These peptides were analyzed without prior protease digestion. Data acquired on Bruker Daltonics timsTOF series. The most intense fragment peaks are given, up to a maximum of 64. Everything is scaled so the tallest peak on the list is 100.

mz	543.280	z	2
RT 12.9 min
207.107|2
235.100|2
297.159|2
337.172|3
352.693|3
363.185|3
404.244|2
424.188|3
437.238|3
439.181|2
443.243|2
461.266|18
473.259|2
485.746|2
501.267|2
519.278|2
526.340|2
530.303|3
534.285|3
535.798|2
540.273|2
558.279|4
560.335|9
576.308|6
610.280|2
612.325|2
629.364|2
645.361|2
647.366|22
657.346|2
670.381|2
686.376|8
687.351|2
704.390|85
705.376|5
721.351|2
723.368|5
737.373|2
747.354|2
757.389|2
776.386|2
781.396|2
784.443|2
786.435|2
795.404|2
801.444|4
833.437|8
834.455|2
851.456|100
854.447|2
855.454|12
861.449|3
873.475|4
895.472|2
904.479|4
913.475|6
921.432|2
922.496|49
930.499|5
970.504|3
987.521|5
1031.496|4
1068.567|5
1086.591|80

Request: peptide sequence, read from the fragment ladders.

A precursor at m/z 543.280 with charge 2+ means a neutral mass of 1084.545 Da.

y-ion series, C-terminus onward, starting at 19.018 (water plus a proton):
y 404.244: +385.226 = a gap that this step does not resolve
y 461.266: +57.022 = G
y 560.335: +99.069 = V
y 647.366: +87.031 = S
y 704.390: +57.024 = G
y 851.456: +147.066 = F
y 922.496: +71.040 = A
From the end of the y ladder to the whole peptide (MH+): 163.06 = Y

b series, N-terminal end first, starting from the mass of a proton (1.007):
b2 235.100: +234.093 = a gap that may be A + Y, or F + S, or H + P (this step gives no order)
b4 439.181: +204.081 = a gap that may be F + G (this step gives no order)

From these steps alone: YAFGSVG[385.226].

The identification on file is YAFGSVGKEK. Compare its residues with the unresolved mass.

The gap of 385.226 is KEK, calculated 385.233.
Its calculated mass is 1084.555 Da, and the precursor gives 1084.545.

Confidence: 99%
Identified fragments:
mz,ion
404.244,y3
461.266,y4
560.335,y5
647.366,y6
704.390,y7
352.693,y7++
851.456,y8
922.496,y9
235.100,b2
439.181,b4
443.243,y4-H2O
629.364,y6-H2O
686.376,y7-H2O
687.351,y7-NH3
833.437,y8-H2O
904.479,y9-H2O
921.432,b9-H2O
207.107,a2
534.285,parent-H2O++